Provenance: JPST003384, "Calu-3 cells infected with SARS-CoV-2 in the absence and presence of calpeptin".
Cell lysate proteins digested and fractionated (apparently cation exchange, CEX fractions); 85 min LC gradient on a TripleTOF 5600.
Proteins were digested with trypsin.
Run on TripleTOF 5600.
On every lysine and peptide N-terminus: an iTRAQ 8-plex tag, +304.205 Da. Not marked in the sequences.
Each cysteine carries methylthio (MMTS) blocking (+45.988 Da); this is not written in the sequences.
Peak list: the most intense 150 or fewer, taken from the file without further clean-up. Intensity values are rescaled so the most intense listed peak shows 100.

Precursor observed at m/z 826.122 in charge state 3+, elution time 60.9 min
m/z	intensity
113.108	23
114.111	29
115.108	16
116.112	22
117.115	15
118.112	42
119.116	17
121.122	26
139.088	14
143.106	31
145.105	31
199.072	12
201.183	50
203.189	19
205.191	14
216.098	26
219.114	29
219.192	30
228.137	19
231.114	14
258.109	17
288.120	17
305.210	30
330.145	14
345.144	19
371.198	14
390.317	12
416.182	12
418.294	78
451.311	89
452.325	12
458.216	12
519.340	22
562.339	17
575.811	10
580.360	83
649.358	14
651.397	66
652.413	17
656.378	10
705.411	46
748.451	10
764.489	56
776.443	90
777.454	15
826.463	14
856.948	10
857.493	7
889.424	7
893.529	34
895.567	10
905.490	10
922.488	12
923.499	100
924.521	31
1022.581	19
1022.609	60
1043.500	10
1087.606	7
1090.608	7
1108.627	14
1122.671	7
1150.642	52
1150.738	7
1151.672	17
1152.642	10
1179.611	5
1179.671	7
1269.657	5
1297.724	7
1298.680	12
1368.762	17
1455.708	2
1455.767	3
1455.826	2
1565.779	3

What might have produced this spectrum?
ITGEAFVQFASQELAEK
Certainty: almost certain, 99%

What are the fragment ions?
* 113.108 = reporter ion
* 114.111 = reporter ion
* 115.108 = reporter ion
* 116.112 = reporter ion
* 117.115 = reporter ion
* 118.112 = reporter ion
* 119.116 = reporter ion
* 121.122 = reporter ion
* 216.098 = internal SQ
* 219.114 = internal AF
* 258.109 = internal QE
* 288.120 = internal TGE
* 305.210 = whole tag
* 418.294 = b1
* 451.311 = y1
* 519.340 = b2
* 562.339 = y2-H2O
* 580.360 = y2
* 651.397 = y3
* 705.411 = b4
* 748.451 = a5
* 764.489 = y4
* 776.443 = b5
* 777.454 = b5 iso1
* 893.529 = y5
* 905.490 = b6-H2O
* 923.499 = b6
* 1022.581 = b7
* 1090.608 = y7-H2O
* 1108.627 = y7
* 1150.642 = b8
* 1179.671 = y8
* 1297.724 = b9
* 1368.762 = b10
* 1455.767 = b11

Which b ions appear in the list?
b1, b2, b4, b5, b6, b7, b8, b9, b10 and b11.

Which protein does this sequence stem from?
Heterogeneous nuclear ribonucleoprotein F (HNRNPF, P52597), residues 151 to 167.